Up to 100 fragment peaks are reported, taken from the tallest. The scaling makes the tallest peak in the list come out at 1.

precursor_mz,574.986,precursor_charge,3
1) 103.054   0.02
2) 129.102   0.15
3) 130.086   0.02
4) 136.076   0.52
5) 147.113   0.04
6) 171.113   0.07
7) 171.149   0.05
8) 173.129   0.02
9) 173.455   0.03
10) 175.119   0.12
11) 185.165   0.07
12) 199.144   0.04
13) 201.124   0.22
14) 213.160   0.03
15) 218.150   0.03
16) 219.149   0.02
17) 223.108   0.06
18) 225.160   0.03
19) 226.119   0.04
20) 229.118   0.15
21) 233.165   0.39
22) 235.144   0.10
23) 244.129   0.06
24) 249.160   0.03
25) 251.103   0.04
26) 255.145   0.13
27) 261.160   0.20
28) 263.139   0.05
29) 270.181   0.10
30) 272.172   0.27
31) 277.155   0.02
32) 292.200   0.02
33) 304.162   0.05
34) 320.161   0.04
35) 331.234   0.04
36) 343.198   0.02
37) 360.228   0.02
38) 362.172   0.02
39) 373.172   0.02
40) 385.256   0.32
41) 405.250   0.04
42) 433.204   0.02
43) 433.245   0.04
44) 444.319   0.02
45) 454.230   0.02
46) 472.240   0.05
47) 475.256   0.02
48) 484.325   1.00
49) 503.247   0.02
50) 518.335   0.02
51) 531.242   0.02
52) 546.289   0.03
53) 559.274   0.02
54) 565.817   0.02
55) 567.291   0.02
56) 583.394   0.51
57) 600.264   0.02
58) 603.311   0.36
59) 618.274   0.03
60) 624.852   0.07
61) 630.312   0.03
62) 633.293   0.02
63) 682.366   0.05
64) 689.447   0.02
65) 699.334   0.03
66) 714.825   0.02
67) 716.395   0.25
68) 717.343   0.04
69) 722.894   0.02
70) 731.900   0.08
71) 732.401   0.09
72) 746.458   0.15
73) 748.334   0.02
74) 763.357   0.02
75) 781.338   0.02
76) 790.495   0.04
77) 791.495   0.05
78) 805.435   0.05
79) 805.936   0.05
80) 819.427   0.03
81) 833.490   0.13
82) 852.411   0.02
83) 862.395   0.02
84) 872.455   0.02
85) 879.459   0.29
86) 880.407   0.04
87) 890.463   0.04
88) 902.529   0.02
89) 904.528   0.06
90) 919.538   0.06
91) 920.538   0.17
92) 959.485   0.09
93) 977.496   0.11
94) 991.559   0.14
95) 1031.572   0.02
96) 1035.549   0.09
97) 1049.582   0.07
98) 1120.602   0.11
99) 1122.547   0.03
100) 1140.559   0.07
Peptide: LFVDKESASYVVIPR
Chance of being right: 99%
Modifications: none; Formula: C80H127N19O23; Backbone bonds with an ion: 14 of 14; Residues the ladder does not order: none
Ion assignments: [(136.076, "imm. Y"), (171.149, "int. VV-28"), (175.119, "y1"), (185.165, "int. VI-28"), (199.144, "int. VV"), (213.160, "int. VI"), (223.108, "int. SY-28"), (233.165, "a2"), (235.144, "int. YV-28"), (244.129, "int. DK"), (251.103, "int. SY"), (255.145, "y2-17"), (261.160, "b2"), (263.139, "int. YV"), (272.172, "y2"), (292.200, "y5^2"), (343.198, "int. VDK"), (360.228, "b3"), (362.172, "int. FVD"), (373.172, "int. DKE"), (385.256, "y3"), (472.240, "int. VDKE"), (475.256, "b4"), (484.325, "y4"), (583.394, "y5"), (624.852, "y11^2"), (682.366, "y12^2"), (722.894, "y13-18^2"), (731.900, "y13^2"), (732.401, "b6"), (746.458, "y6"), (805.435, "y14^2"), (805.936, "y14^2 isotope"), (819.427, "b7"), (833.490, "y7"), (872.455, "b8-18"), (890.463, "b8"), (904.528, "y8"), (959.485, "b9-18"), (977.496, "b9"), (991.559, "y9"), (1120.602, "y10"), (1122.547, "b10-18"), (1140.559, "b10")]

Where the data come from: Organisms in this study: Sulfurospirillum multivorans and Sulfurospirillum cavolei NBRC 109482. The enzyme used for digestion was trypsin. The mass spectrometer used was Orbitrap Fusion, with HCD as the fragmentation method.